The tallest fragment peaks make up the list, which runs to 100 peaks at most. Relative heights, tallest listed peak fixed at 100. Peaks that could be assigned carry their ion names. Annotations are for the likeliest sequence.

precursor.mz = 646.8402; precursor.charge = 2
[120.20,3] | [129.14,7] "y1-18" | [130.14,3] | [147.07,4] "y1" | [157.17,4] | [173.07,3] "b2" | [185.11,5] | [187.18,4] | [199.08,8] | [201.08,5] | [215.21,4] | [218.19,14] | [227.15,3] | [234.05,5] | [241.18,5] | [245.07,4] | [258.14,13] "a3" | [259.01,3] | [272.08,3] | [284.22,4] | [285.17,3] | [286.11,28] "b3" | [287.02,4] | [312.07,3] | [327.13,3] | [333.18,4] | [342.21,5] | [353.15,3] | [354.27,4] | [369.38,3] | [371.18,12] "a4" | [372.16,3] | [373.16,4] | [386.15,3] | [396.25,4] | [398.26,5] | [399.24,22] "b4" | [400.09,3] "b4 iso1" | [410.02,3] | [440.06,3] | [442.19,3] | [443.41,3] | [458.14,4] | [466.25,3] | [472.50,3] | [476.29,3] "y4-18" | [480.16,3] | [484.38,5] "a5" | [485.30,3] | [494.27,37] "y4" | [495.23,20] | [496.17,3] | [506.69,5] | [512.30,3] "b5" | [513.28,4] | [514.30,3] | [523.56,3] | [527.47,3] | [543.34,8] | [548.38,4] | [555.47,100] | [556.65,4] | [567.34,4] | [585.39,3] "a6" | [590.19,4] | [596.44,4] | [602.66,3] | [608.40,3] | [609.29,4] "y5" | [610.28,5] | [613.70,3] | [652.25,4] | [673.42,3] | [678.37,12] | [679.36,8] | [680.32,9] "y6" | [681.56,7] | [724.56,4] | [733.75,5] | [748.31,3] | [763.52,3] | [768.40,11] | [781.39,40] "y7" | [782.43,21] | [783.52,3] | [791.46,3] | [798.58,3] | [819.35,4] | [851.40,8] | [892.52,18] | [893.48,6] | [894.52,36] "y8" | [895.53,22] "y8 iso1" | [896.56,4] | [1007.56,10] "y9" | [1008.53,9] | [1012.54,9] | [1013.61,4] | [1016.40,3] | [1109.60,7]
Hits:
1. N(deam)GLLITADPYSK, confident, 98%
PTMs: deamidation on N1; Precursor mass error: -0.1 ppm; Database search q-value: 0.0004

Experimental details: Enzyme used for proteolysis: trypsin. Acquired on Orbitrap Fusion with HCD. Low-resolution MS/MS; allow 0.5 m/z on fragment masses.